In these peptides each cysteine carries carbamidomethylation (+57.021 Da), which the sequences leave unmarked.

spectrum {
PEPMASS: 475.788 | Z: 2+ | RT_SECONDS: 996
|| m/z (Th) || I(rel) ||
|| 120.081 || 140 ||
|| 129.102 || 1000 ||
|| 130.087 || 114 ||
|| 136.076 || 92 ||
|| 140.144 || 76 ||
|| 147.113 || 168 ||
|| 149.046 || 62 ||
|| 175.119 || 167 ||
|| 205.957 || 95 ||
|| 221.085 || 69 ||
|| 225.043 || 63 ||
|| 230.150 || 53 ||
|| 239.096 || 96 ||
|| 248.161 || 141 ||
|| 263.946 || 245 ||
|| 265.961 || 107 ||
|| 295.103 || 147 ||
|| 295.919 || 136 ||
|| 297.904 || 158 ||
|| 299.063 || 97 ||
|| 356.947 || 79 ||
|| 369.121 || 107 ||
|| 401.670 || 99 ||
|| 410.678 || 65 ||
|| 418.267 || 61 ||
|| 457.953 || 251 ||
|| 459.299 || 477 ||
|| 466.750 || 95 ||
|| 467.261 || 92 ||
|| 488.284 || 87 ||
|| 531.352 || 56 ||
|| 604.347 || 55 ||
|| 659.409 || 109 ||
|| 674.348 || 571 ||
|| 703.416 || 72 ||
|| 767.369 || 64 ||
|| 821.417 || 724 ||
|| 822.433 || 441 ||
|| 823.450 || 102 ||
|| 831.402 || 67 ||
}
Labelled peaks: y1 +K (147.113); y2 +T (248.161); y4 +AV (418.267); y5 +I (531.352); y6 +Q (659.409); b5 (604.347); b6 +V (703.416); y1-H2O (129.102); y1-NH3 (130.087); y2-H2O (230.150); imm(Y) (136.076)
ID: KYQIAVTK (80%); or KYQLAVTK (5%)
These differ only by I and L, which have the same mass.
Measured neutral mass: 949.561 Da

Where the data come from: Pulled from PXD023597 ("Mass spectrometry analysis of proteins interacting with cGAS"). Species: Homo sapiens. Sample conditions: strain: HEK293A; material: cell lysate immunoprecipitate; extract: S-protein agarose pull-down, SDS-PAGE gel slices, trypsin digest. The protease here was trypsin. Acquisition details: instrument LTQ Orbitrap Elite, fragmentation HCD.